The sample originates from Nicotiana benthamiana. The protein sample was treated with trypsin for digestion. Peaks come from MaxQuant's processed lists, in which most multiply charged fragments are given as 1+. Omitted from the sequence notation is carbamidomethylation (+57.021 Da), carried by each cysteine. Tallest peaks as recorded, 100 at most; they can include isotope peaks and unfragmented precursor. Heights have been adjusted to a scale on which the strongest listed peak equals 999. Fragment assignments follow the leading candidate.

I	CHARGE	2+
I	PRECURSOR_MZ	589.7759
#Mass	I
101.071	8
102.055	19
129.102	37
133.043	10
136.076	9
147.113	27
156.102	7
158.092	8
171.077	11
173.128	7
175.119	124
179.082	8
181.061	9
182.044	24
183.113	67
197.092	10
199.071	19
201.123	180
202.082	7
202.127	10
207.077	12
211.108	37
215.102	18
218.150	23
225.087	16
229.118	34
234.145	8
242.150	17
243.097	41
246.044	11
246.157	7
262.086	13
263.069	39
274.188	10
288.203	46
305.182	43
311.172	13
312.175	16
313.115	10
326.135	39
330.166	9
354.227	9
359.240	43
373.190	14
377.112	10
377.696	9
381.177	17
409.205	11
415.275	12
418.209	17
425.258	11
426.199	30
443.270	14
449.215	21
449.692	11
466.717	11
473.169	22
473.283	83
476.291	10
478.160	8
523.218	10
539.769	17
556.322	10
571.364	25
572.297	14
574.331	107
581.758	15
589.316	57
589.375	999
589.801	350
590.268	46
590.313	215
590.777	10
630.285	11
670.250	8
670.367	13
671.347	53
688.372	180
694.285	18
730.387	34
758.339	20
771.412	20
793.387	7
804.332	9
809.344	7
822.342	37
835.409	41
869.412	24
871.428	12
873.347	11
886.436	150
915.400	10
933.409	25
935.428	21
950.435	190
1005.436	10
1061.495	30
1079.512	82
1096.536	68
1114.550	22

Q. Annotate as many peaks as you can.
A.
* 102.055 = a1
* 158.092 = y1-NH3
* 175.119 = y1
* 201.123 = a2
* 202.127 = a2 isotope
* 211.108 = b2-H2O
* 215.102 = internal VD
* 229.118 = b2
* 262.086 = internal M(+15.99)N
* 263.069 = internal DM(+15.99)
* 288.203 = y2
* 326.135 = b3-H2O
* 359.240 = y3
* 377.112 = internal DM(+15.99)N
* 409.205 = y7-H2O++
* 418.209 = y7++
* 466.717 = y8-H2O++
* 473.169 = b4-H2O
* 473.283 = y4
* 478.160 = internal DM(+15.99)NT
* 556.322 = y5-H2O
* 574.331 = y5
* 670.367 = y6-H2O
* 671.347 = y6-NH3
* 688.372 = y6
* 771.412 = y7-CH4SO
* 835.409 = y7
* 873.347 = b8-H2O
* 886.436 = y8-CH4SO
* 933.409 = y8-NH3
* 950.435 = y8

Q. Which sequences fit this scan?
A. EVDM(+15.99)NTNALR
Reliability: 99%
Alternative assignments: n/a

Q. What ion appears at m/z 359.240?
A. What appears at m/z 359.240 is y3, namely the last 3 residues (ALR), charge 1+.

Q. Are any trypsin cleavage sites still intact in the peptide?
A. Missed sites: 0.

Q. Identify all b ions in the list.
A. b2.

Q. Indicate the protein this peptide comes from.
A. RAN GTPase-activating protein 2 (LOC104211244, A0A1U7V9Q9, Nicotiana sylvestris), residues 443 to 452; number of other genes with the same peptide: 3.